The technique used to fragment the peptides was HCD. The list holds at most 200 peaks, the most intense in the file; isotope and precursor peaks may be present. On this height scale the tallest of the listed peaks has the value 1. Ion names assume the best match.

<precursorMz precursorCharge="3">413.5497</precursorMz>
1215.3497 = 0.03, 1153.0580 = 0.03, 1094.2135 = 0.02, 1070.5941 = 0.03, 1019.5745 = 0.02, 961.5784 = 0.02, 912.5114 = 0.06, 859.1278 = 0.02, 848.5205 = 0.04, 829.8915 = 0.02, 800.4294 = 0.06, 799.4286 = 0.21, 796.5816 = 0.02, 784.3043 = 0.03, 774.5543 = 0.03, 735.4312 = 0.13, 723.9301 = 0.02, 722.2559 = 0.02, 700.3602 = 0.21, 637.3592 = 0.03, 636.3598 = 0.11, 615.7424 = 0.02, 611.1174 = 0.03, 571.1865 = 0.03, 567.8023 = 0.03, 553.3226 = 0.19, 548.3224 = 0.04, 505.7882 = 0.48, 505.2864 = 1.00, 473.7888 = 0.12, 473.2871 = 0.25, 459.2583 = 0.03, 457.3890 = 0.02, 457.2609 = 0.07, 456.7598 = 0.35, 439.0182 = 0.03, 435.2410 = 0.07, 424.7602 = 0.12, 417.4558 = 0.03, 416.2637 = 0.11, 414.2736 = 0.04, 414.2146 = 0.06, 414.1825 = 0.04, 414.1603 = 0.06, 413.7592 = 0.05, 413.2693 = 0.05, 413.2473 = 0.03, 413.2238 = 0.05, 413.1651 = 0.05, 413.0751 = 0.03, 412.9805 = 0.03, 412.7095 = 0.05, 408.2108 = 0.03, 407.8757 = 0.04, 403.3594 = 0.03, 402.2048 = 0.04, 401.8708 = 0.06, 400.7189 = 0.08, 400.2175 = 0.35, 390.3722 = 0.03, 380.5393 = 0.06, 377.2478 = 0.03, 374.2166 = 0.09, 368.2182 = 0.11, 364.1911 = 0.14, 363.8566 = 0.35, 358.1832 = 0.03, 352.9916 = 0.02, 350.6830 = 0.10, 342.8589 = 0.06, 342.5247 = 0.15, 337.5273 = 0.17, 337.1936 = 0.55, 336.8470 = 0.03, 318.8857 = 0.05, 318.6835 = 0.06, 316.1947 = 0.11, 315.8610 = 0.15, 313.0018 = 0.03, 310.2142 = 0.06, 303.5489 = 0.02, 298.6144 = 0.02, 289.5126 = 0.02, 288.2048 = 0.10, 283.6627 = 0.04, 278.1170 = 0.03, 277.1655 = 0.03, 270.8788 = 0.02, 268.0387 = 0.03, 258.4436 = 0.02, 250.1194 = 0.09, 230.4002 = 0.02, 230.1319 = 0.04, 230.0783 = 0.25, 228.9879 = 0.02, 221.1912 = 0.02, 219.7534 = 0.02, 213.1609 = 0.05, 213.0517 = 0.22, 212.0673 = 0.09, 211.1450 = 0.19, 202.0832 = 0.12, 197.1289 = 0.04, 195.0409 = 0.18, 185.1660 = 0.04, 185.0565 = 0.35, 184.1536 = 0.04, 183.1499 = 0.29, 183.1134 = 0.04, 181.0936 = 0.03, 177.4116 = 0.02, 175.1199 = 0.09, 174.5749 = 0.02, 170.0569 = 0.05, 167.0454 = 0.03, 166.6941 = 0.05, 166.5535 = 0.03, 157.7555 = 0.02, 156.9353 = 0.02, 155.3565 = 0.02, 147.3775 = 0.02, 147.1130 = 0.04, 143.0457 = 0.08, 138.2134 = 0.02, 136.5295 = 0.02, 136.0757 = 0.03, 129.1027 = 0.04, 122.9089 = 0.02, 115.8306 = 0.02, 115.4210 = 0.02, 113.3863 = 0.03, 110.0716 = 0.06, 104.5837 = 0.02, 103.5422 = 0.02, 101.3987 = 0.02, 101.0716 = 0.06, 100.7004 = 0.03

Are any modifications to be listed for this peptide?
Yes. Present: oxidation on M6.

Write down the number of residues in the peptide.
The peptide is 10 residues long.

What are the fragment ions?
505.2864 -> y8^2, 337.1936 -> y8^3, 505.7882 -> y8^2+i, 456.7598 -> y7^2, 400.2175 -> y6^2, 183.1499 -> internal PL-28, 473.2871 -> y8-64^2, 230.0783 -> b2, 213.0517 -> b2-17, 799.4286 -> y6, 700.3602 -> y5, 211.1450 -> internal PL, 553.3226 -> y4, 337.5273 -> y8^3+i, 735.4312 -> y6-64, 202.0832 -> a2, 473.7888 -> y8-64^2+i, 424.7602 -> y7-64^2, 368.2182 -> y6-64^2, 636.3598 -> y5-64, 416.2637 -> y3, 350.6830 -> y5^2, 288.2048 -> y2, 175.1199 -> y1, 212.0673 -> b2-18, 400.7189 -> y6^2+i, 457.2609 -> y7^2+i, 110.0716 -> H immonium, 912.5114 -> y7, 310.2142 -> internal PLV, 318.6835 -> y5-64^2, 800.4294 -> y6+i, 101.0716 -> Q immonium, 413.1651 -> internal M[Oxidation]HQ, 213.1609 -> internal LV, 848.5205 -> y7-64, 407.8757 -> prec-17^3, 184.1536 -> internal PL-28+i, 185.1660 -> internal LV-28, 408.2108 -> prec-17^3+i, 277.1655 -> y4^2, 637.3592 -> y5-64+i

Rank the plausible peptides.
#1 DNPLVM[Oxidation]HQLR | 0.99